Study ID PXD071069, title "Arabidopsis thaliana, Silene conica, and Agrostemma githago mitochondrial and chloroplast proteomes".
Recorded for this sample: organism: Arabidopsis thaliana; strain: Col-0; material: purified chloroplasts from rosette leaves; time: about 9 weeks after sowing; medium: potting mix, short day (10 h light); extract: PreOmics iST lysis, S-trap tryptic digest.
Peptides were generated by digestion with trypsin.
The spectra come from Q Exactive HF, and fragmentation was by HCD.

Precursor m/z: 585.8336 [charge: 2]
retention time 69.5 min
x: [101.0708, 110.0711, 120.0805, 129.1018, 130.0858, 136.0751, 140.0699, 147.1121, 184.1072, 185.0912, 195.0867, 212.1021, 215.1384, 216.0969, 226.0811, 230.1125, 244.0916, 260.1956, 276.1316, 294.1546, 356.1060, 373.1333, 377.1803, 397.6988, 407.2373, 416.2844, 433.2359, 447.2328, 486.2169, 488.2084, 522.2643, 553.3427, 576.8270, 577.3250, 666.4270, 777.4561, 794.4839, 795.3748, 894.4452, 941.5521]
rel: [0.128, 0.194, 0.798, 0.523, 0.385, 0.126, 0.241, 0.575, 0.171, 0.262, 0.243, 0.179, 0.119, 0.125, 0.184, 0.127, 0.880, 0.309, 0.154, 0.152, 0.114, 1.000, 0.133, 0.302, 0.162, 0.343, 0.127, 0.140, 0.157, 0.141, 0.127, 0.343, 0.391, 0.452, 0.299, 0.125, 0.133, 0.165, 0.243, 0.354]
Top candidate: QTFQLHGVLK - 99%
Modified residues: none; Chemical formula: C54H87N15O14; Theoretical neutral mass: 1169.6557 Da; Bond coverage: 7 of 9; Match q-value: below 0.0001; Precursor neutral mass: 1169.653 Da
Ion assignments: y1 at 147.1121, y2 at 260.1956, y4 at 416.2844, y5 at 553.3427, y6 at 666.4270, y7 at 794.4839, y8 at 941.5521, b2 at 230.1125, b3 at 377.1803, y1-18 at 129.1018, y1-17 at 130.0858, y7-17 at 777.4561, b2-18 at 212.1021, b4-17 at 488.2084, b7-17 at 795.3748, b7-18^2 at 397.6988, b8-17 at 894.4452, b8-18^2 at 447.2328, a1 at 101.0708, precursor-18^2 at 576.8270, precursor-17^2 at 577.3250, internal HG at 195.0867, internal FQ at 276.1316, internal HGV at 294.1546, internal LHGV at 407.2373, immonium H at 110.0711, immonium F at 120.0805